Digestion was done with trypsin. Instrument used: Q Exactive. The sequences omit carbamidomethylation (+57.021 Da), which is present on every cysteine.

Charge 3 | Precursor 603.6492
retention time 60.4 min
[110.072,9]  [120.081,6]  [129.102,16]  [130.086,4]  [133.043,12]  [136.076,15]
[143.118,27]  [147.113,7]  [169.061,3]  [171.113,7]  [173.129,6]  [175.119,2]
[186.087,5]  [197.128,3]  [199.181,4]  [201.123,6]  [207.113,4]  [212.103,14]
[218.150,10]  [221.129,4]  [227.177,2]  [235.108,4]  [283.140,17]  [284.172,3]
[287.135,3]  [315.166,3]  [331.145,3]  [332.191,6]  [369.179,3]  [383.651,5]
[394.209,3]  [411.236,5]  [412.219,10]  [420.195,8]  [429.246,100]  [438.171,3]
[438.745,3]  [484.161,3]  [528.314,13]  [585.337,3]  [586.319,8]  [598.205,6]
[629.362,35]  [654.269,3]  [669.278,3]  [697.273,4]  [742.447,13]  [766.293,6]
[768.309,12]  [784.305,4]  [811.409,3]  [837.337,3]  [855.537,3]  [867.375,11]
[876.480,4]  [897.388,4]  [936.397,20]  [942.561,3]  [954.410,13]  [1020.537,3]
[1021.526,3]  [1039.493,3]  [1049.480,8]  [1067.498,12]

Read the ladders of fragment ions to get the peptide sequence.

Precursor (3+) at m/z 603.6492: neutral mass 1807.926 Da.

Stepping through the y ions from the C-terminus, beginning from water plus a proton (19.018):
y1 147.113: +128.095 = K
y2 218.150: +71.037 = A
y3 332.191: +114.041 = N
y4 429.246: +97.055 = P
y5 528.314: +99.068 = V
y6 629.362: +101.048 = T
y7 742.447: +113.085 = L/I
y8 855.537: +113.090 = L/I
y9 942.561: +87.024 = S
The gap from the last y ion to the whole peptide (MH+) is 866.37, which corresponds to a gap that this step does not resolve

Start at 1.007 (a proton) and follow the b series from the N-terminus:
b2 171.113: +170.106 = a gap that may be A + V, or G + L/I (this step gives no order)
b3 331.145: +160.032 = C(+57.02)
b? 654.269: +323.124 = a gap that may be H + W (this step gives no order)
b? 768.309: +114.040 = N
b? 867.375: +99.066 = V
b? 954.410: +87.035 = S
b? 1067.498: +113.088 = L/I

Sequence with mass gaps: (170.106 Da)C(323.124 Da)NVSLLTVPNAK. Read L as L or I.

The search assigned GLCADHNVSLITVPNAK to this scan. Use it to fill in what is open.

170.106: GL, 170.106 by calculation
323.124: ADH, 323.123 by calculation
The peptide's calculated mass is 1807.925 Da.

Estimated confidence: near certain, 99%
Fragment assignments: 110.072 (immonium H); 129.102 (y1-H2O); 130.086 (y1-NH3); 133.043 (immonium C(cam)); 143.118 (a2); 147.113 (y1); 171.113 (b2); 186.087 (int. NA); 197.128 (int. VP); 199.181 (int. LI-CO); 201.123 (y2-NH3); 212.103 (int. PN); 218.150 (y2); 227.177 (int. LI); 283.140 (int. PNA); 315.166 (y3-NH3); 331.145 (b3); 332.191 (y3); 411.236 (y4-H2O); 412.219 (y4-NH3); 429.246 (y4); 438.171 (int. ADHN); 484.161 (int. CADH); 528.314 (y5); 629.362 (y6); 654.269 (b6); 742.447 (y7); 768.309 (b7); 811.409 (y15-NH3 2+); 855.537 (y8); 867.375 (b8); 936.397 (b9-H2O); 942.561 (y9); 954.410 (b9); 1039.493 (a10); 1049.480 (b10-H2O); 1067.498 (b10)